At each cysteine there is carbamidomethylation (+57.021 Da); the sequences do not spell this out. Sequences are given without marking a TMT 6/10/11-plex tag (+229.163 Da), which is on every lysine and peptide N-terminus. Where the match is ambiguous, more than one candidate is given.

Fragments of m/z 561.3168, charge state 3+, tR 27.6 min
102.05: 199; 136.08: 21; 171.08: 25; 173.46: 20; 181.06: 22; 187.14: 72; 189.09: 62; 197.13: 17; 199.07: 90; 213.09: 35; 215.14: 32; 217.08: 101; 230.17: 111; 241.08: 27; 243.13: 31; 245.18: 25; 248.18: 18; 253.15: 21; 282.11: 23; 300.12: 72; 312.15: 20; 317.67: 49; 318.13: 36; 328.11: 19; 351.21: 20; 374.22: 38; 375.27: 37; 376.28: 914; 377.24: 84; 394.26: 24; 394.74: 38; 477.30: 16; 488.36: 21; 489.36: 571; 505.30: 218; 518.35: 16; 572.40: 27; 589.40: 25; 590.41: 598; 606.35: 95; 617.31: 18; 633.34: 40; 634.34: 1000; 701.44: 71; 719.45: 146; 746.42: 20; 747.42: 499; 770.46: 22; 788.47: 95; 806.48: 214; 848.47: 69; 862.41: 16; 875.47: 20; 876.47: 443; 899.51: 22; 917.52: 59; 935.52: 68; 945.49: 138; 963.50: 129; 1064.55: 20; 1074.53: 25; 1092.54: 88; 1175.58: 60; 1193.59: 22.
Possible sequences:
- FQELESETLK - high
Modifications: only the fixed ones
Mass error: -3.2 ppm
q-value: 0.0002
Species: Homo sapiens
Observed mass: 1680.929 Da
Fragment annotation: 102.05 is imm E, 187.14 is internal-TL-CO, 189.09 is internal-ES-CO, 197.13 is internal-TL-H2O, 199.07 is internal-ES-H2O, 215.14 is internal-TL, 217.08 is internal-ES, 230.17 is intact tag, 243.13 is internal-EL, 245.18 is y2 2+, 300.12 is internal-SET-H2O, 318.13 is internal-SET, 376.28 is y1, 377.24 is b1, 394.74 is y5-H2O 2+, 477.30 is a2, 489.36 is y2, 505.30 is b2, 572.40 is y3-H2O, 590.41 is y3, 606.35 is a3, 617.31 is b3-NH3, 634.34 is b3, 701.44 is y4-H2O, 719.45 is y4, 747.42 is b4, 788.47 is y5-H2O, 806.48 is y5, 848.47 is a5, 876.47 is b5, 917.52 is y6-H2O, 935.52 is y6, 945.49 is b6-H2O, 963.50 is b6, 1064.55 is a7, 1074.53 is b7-H2O, 1092.54 is b7, 1175.58 is b8-H2O, 1193.59 is b8

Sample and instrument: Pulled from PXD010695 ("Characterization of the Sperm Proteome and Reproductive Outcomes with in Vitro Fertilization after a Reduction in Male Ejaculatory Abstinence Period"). The sample analysed here came from Homo sapiens. The sample: material: sperm from semen; clinical group: normal. Protein digestion was performed with trypsin. MS instrument: Orbitrap Fusion | fragmentation: HCD.